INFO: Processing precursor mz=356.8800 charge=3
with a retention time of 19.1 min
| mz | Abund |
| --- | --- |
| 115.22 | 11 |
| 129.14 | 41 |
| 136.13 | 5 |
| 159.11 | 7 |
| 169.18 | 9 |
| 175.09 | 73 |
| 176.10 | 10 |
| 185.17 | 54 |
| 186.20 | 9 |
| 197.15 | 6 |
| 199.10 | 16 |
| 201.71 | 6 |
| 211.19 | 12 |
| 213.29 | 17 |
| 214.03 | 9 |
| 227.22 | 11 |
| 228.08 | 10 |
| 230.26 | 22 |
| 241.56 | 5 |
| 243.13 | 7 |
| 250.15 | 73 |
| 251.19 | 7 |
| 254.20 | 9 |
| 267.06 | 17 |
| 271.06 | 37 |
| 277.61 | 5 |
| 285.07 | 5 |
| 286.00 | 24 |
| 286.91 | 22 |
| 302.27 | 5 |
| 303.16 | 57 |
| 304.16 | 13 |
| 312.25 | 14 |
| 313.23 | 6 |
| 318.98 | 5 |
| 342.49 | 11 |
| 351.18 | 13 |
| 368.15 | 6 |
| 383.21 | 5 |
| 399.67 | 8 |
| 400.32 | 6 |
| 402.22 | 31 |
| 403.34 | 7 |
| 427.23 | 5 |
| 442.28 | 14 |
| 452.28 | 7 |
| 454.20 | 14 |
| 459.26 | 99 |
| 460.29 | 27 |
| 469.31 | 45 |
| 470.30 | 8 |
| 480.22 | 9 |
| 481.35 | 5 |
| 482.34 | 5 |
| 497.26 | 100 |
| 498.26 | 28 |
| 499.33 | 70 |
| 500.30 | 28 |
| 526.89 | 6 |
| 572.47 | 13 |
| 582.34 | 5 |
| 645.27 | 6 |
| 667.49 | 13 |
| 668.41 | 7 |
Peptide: [+43.0058]-ARPELGVKR, 0.75; another sequence or form, 0.25
Precursor neutral mass: 1067.618 Da
Peak labels: b4 497.26, y4 459.26, y1 175.09, y2 303.16, b2 271.06, y3 402.22, b4 isotope 498.26, y4 isotope 460.29, y4²⁺ 230.26, y7³⁺ 267.06, y4-NH3 442.28, y5 572.47, y7²⁺ 399.67, y3 isotope 403.34, a2 243.13, b3 368.15, b2²⁺ 136.13

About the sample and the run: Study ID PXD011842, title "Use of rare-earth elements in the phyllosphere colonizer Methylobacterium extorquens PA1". Organism: Methylorubrum extorquens PA1. Experimental condition: strain: PA1; material: bacterial cells. Digestion of the proteins employed trypsin. Instrument: Orbitrap Fusion; fragmentation: HCD. Low-resolution MS/MS; allow 0.5 m/z on fragment masses.